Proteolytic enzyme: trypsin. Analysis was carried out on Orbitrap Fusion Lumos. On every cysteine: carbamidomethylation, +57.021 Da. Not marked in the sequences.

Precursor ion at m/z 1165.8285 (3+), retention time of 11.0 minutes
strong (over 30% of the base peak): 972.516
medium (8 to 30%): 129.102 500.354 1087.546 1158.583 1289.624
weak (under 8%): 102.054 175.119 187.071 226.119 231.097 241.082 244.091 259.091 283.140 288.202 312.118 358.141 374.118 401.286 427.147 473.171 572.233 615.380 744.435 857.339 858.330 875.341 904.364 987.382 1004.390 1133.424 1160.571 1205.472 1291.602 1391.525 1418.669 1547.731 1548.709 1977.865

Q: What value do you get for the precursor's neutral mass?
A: Taking the proton mass 1.00728 off the m/z and then multiplying by 3 gives 3494.464 Da.

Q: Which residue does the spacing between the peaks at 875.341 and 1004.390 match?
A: The peaks are 129.049 apart, matching glutamate (E) with residue mass 129.043.

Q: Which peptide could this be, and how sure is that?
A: EEADGNKMEEEEGAKGEDEEMADPMEDVIIR (99%)

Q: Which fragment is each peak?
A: y8 972.52; y4 500.35; y10 1158.58; y9 1087.55; y11 1289.62; y5 615.38; b9 1004.39; int. DPME 473.17; b2-H2O 241.08; y1 175.12; a2 231.10; b2 259.09; y12 1418.67; b10 1133.42; y6 744.44; y3 401.29; b8-H2O 857.34; int. EDE 374.12; y2 288.20; b8 875.34; a1 102.05; b12 1391.53; int. AD 187.07; b3-H2O 312.12; b4-H2O 427.15; b8-NH3 858.33; b9-NH3 987.38; int. PME 358.14; int. PMEDV 572.23; int. ADG 244.09